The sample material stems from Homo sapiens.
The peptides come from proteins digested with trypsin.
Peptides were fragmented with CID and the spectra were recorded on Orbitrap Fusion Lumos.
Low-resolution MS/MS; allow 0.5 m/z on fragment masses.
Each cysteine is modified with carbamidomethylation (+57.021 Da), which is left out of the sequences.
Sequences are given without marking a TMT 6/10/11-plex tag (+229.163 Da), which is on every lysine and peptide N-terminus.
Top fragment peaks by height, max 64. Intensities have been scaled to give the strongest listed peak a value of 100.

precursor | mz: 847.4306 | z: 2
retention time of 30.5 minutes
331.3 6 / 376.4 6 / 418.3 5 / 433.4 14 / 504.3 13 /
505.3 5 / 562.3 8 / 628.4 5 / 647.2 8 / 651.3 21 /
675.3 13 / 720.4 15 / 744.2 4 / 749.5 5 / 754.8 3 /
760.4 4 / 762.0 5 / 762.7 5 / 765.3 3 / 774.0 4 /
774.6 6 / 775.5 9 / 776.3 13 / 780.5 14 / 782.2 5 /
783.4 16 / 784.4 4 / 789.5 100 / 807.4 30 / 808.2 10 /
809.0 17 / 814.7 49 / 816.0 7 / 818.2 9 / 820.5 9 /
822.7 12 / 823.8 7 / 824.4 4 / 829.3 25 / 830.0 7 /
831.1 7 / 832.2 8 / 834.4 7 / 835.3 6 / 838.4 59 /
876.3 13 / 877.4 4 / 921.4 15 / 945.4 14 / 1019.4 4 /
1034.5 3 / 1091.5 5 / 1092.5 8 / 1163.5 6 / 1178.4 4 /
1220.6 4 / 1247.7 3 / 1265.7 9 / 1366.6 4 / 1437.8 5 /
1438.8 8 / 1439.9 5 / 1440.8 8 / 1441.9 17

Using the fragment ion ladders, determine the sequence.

The precursor at m/z 847.4306, charge 2+, has a neutral mass of 1692.847 Da.

The y-ion series, read from the C-terminus, with a start of 19.018 (water plus a proton):
y1 376.4: +357.4 = K(+229.16)
y2 433.4: +57.0 = G
y3 504.3: +70.9 = A
y4 651.3: +147.0 = F
y(n) 818.2: +166.9 = an unassigned stretch
y(n) 1019.4: +201.2 = possibly N + S (order not shown)
From the last y ion to the whole peptide (MH+): 674.5 = an unassigned stretch

Series: b; read from: N-terminus; start: a proton (1.007):
b1 331.3: +330.3 = T with the terminal +229.16
b2 418.3: +87.0 = S
b4 562.3: +144.0 = possibly G + S (order not shown)
b5 675.3: +113.0 = L/I
b7 876.3: +201.0 = possibly N + S (order not shown)

Sequence with mass gaps: TS(144.0 Da)L(201.0 Da)(166.9 Da)FAGK. Each L may be isoleucine.

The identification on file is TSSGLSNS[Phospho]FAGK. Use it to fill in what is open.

SG weighs 144.053, for the gap of 144.0.
SN weighs 201.075, for the gap of 201.0.
S[Phospho] weighs 166.998, for the gap of 166.9.
Calculated mass 1692.849 Da; observed 1692.847 Da.

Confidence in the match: 0.99
Annotation: b1 331.3, y1 376.4, b2 418.3, y2 433.4, y3 504.3, b4 562.3, a5 647.2, y4 651.3, b5 675.3, y5-H3PO4 720.4, b6-H2O 744.2, y5 818.2, y6-H3PO4 834.4, precursor-H2O^2 838.4, b7 876.3, b7 M+1 877.4, y7-H3PO4 921.4, b8-H3PO4 945.4, y7 1019.4, y8-H3PO4 1034.5, y9-H3PO4 1091.5, b9-H3PO4 1092.5, b10-H3PO4 1163.5, y10-H3PO4 1178.4, b11-H3PO4 1220.6, y11-H3PO4 1265.7